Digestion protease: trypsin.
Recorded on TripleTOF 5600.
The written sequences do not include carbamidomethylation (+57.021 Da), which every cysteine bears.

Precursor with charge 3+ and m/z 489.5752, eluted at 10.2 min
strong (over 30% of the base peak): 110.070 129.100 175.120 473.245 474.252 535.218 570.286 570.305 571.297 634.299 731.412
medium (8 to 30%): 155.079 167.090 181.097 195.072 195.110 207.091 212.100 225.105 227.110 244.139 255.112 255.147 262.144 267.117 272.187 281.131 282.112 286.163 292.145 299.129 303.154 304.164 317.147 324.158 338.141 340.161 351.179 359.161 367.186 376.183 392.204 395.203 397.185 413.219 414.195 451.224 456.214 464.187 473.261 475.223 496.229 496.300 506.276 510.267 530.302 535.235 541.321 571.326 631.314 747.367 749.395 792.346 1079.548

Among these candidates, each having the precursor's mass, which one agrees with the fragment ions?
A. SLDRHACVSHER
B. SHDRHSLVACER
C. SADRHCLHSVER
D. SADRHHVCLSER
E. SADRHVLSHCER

B
Matched b and y ions per candidate: 2 for A, 8 for B, 2 for C, 2 for D and 3 for E.

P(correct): 90%
Peak assignments:
110.070  immonium H
175.120  y(1)
634.299  y(5)
535.235  y(4)
317.147  b(5)(2+)
304.164  y(2)
496.229  b(4)
464.187  y(3)
207.091  b(2)-18
747.367  y(6)